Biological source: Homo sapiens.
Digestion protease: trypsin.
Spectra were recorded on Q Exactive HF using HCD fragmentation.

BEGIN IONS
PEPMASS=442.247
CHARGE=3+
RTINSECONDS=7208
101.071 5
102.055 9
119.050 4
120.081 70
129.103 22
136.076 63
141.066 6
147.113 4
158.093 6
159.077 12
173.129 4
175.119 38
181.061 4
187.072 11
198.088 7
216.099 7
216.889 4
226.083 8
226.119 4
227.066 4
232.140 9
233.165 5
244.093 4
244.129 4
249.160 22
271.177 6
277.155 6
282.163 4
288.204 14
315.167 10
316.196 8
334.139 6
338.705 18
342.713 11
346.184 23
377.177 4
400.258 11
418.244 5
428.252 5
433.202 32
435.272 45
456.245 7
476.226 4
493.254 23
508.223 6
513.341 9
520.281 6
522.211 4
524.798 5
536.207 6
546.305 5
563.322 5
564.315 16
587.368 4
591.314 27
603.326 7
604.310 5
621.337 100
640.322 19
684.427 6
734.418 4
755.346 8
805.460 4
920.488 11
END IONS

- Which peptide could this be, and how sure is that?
  YLKDAIGEFIR 99%

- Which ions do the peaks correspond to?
  y5 (621.337), imm(F) (120.081), imm(Y) (136.076), y3 (435.272), y1 (175.119), b5 (591.314), a2 (249.160), y4 (564.315), y2 (288.204), int. DA-CO (159.077), int. DA (187.072), y8 (920.488), int. KDA (315.167), imm(E) (102.055), y5-H2O (603.326), y1-NH3 (158.093), b4 (520.281), y2-NH3 (271.177), b2 (277.155), int. GEF (334.139), a5 (563.322), y9^2+ (524.798), int. LKDA (428.252), y3-NH3 (418.244), y4-H2O (546.305), y5-NH3 (604.310), int. KD (244.129), y7 (805.460), y6 (734.418)

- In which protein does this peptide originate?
  Ras/Rap GTPase-activating protein SynGAP (SYNGAP1, Q96PV0), residues 505 to 515.

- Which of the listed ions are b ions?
  b2, b4 and b5.

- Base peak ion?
  m/z 621.337 is assigned as y5, that is, the last 5 residues (GEFIR), charge 1+.